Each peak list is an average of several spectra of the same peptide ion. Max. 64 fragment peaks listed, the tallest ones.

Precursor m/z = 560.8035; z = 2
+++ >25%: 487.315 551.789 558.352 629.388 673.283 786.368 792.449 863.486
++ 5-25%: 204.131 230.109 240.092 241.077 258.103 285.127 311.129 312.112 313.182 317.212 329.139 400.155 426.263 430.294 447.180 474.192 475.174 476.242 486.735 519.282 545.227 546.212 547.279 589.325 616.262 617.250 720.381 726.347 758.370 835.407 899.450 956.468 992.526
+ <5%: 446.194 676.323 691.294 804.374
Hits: {"QEAYAAGLLGK": 0.99}
Elemental formula: C50H81N13O16
Share of listed intensity explained: 82%
Stretches of unproven order: G10-K11
Peak labels: y2+ (204.131); y3+ (317.212); y4+ (430.294); y5+ (487.315); y6+ (558.352); y7+ (629.388); y8+ (792.449); y9+ (863.486); y10+ (992.526); b2+ (258.103); b3+ (329.139); b7+ (691.294); b8+ (804.374); b2-H2O+ (240.092); b2-NH3+ (241.077); b3-H2O+ (311.129); b3-NH3+ (312.112); b4-H2O+ (474.192); b4-NH3+ (475.174); b5-H2O+ (545.227); b5-NH3+ (546.212); b6-H2O+ (616.262); b6-NH3+ (617.250); b7-H2O+ (673.283); b8-H2O+ (786.368); b9-H2O+ (899.450); b10-H2O+ (956.468); a2+ (230.109); prec-H2O++ (551.789); AAGL internal (313.182)

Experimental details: Sample: Zea mays. MS2 fragmentation method: CID.